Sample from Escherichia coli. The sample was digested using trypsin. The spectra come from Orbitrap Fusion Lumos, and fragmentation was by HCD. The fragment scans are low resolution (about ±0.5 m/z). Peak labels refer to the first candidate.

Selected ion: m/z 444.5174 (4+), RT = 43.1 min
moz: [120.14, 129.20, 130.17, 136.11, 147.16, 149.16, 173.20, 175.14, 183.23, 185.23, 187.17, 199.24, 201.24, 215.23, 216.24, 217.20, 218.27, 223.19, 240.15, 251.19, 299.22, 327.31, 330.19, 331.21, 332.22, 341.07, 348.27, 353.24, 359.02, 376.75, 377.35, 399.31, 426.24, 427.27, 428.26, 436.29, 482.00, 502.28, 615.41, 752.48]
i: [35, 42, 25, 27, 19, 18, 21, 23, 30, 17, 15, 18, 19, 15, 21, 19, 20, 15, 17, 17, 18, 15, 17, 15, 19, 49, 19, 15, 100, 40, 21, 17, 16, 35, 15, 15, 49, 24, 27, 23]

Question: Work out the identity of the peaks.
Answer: 147.16 y1 +K, 218.27 y2 +A, 223.19 y4++ +QV, 502.28 y5 +G, 615.41 y6 +L, 752.48 y7 +H, 376.75 y7++, 482.00 y9++ +PL, 426.24 y12+++ +SLL, 129.20 y1-H2O, 299.22 y3-H2O, 427.27 y4-H2O, 240.15 b2-H2O, 353.24 b3-H2O

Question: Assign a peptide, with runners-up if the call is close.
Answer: EKLESLLPLHLGQVAK 0.99

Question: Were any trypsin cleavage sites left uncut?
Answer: n = 1; after K2.

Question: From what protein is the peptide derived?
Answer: Siroheme synthase (cysG, P0AEA9), residues 141 to 156.

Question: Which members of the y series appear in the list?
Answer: y1, y2, y4, y5, y6, y7, y9 and y12.